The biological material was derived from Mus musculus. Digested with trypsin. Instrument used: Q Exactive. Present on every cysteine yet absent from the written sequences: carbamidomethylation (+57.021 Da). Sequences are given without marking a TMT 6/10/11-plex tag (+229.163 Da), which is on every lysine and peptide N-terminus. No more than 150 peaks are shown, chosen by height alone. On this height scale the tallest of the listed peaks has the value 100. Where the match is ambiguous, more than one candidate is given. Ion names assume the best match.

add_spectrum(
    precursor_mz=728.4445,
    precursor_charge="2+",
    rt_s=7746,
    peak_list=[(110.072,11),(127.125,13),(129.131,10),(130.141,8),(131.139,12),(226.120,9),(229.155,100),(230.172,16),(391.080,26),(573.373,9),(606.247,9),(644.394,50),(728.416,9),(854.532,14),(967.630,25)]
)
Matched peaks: y_2+ at 229.155, b_4+ at 644.394, b_6+ at 854.532, b_7+ at 967.630, intact tag at 230.172, tag reporter at 127.125, tag reporter at 129.131, tag reporter at 130.141, tag reporter at 131.139
Call: FPVAPLIPYPL
Confidence in the match: 90%
Modified residues: only the fixed ones
Chemical formula: C72[13C]4H115N12[15N]O15
Mass error: +0.3 ppm
Species: Mus musculus
Observed mass: 1454.874 Da
Specificity: one end was not made by the enzyme
Order not fixed by the main ion series: F1-A4, P5-L6, P8-Y9, P10-L11